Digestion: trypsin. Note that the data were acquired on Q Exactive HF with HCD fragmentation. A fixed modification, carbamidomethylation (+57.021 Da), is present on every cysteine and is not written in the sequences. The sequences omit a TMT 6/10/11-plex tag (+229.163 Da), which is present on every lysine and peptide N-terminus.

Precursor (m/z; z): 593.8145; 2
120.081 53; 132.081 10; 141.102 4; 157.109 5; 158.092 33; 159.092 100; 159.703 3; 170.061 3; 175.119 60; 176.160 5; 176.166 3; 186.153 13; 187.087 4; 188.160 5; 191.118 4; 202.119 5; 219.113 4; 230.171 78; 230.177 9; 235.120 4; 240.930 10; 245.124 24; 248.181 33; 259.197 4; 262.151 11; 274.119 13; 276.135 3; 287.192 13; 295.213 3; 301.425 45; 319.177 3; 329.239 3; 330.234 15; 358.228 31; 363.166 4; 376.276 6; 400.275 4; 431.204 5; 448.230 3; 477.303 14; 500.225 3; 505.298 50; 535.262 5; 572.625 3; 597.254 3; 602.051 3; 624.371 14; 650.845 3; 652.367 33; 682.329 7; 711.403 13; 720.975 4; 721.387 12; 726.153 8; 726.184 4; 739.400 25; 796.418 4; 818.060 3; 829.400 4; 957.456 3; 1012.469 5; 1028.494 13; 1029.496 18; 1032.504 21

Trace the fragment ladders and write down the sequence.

Precursor m/z 593.8145, charge 2+, neutral mass 1185.614 Da.

y series, C-terminal end first, starting from the mass of water plus a proton (19.018):
y1 175.119: +156.101 = R
y2 262.151: +87.032 = S
y3 448.230: +186.079 = W
y4 535.262: +87.032 = S
y5 682.329: +147.067 = F
y6 829.400: +147.071 = F
Beyond the last y ion, up to the whole peptide (MH+): 357.22 = a gap consistent with Q, or A + G, after taking off the terminal +229.16

Series: b; read from: N-terminus; start: a proton (1.007):
b1 287.192: +286.185 = G with the terminal +229.16
b2 358.228: +71.036 = A
b3 505.298: +147.070 = F
b4 652.367: +147.069 = F
b5 739.400: +87.033 = S
Step from the last b ion to MH+ less water: 429.21 = an open gap

The peptide that matches is GAFFSWSR, with a calculated mass of 1185.613 Da.

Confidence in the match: near certain, 99%
Identified fragments:
imm. F 120.081
y1-H2O 157.109
y1-NH3 158.092
imm. W 159.092
y1 175.119
internal-AF-CO 191.118
internal-AF 219.113
whole tag 230.171
y2-NH3 245.124
a1 259.197
y2 262.151
internal-SW 274.119
b1 287.192
a2 330.234
b2 358.228
y3-NH3 431.204
y3 448.230
a3 477.303
b3 505.298
y4 535.262
a4 624.371
b4 652.367
y5 682.329
a5 711.403
b5-H2O 721.387
b5 739.400
y6 829.400